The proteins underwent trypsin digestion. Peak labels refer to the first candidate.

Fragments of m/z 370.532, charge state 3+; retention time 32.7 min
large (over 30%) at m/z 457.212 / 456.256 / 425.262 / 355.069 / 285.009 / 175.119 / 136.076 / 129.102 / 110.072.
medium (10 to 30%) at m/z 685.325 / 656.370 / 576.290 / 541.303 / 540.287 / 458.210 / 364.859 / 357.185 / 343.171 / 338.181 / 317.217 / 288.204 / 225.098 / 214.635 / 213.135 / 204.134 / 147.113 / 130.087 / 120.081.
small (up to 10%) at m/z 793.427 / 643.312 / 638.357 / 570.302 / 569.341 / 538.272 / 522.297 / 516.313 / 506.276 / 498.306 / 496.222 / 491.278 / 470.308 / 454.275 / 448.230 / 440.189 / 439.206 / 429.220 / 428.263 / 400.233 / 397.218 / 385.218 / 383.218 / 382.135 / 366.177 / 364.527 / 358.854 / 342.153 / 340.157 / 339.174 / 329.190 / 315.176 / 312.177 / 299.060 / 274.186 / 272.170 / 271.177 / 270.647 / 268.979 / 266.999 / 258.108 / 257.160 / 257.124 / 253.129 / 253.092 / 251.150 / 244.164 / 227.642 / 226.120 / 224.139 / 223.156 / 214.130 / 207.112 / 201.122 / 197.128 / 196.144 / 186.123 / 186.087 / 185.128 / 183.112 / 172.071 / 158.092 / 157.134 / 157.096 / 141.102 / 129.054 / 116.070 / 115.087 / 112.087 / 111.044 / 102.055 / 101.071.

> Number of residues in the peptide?
Residue count: 9.

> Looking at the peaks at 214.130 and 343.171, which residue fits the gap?
The step is 129.041; glutamate (E) has residue mass 129.043 and matches it.

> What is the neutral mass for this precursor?
In daltons, 1108.574, from (m/z − 1.00728) × 3.

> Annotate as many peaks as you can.
175.119 -> y1; 288.204 -> y2; 425.262 -> y3; 213.135 -> y3(2+); 540.287 -> y4; 270.647 -> y4(2+); 214.130 -> b2; 343.171 -> b3; 457.212 -> b4; 570.302 -> b5; 685.325 -> b6; 158.092 -> y1-NH3; 271.177 -> y2-NH3; 439.206 -> b4-H2O; 440.189 -> b4-NH3; 315.176 -> a3; 429.220 -> a4; 364.527 -> precursor-H2O(3+); 364.859 -> precursor-NH3(3+); 366.177 -> LDH internal; 102.055 -> immonium E; 110.072 -> immonium H; 112.087 -> immonium R-NH3

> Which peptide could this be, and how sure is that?
RGENLDHLR, 99%

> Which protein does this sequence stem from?
Vesicle-associated membrane protein 8 (Vamp8, O70404), residues 37 to 45.

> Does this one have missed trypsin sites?
1 missed: after R1.

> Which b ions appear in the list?
b2, b3, b4, b5 and b6.